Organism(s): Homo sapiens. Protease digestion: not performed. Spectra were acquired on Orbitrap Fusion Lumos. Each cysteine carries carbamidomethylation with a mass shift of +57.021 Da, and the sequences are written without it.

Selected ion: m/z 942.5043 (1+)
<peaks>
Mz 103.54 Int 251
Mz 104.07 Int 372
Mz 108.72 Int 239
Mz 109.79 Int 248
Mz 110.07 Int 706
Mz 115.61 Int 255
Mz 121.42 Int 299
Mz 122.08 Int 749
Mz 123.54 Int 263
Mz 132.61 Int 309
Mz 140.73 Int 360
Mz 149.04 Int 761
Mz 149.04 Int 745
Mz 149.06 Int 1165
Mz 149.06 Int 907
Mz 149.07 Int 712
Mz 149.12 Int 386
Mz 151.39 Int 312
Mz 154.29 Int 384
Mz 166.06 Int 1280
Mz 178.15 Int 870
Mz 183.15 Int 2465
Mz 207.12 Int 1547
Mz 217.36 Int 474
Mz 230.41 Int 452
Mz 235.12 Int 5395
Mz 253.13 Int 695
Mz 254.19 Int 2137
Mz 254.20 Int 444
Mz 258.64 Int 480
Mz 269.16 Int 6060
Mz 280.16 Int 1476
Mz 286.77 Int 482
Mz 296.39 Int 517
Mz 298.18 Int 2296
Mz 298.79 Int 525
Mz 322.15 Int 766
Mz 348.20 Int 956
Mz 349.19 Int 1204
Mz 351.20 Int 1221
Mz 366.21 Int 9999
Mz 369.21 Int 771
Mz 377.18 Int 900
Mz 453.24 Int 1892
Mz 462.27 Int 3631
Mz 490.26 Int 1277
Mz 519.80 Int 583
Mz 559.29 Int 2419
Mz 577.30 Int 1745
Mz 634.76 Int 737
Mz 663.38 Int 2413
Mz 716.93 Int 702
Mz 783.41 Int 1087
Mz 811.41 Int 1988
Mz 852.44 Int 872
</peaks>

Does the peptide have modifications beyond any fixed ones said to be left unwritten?
Affirmative: cyclisation to pyroglutamate on the N-terminus.

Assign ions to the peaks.
366.21 = y3, 269.16 = y2, 235.12 = internal PH, 462.27 = a5, 559.29 = b6-H2O, 663.38 = y6, 298.18 = internal PIS, 811.41 = b8, 453.24 = y4, 577.30 = b6, 207.12 = internal PH-CO, 280.16 = internal PIS-H2O, 490.26 = b5, 349.19 = a4, 783.41 = a8, 348.20 = y3-H2O, 377.18 = b4, 369.21 = internal APIS, 322.15 = internal SPH, 110.07 = imm(H)

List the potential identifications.
[Gln->pyro-Glu]-QPAPISPHL
ID confidence: near certain
Lower-ranked matches: nothing close

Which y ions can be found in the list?
y2, y3, y4 and y6.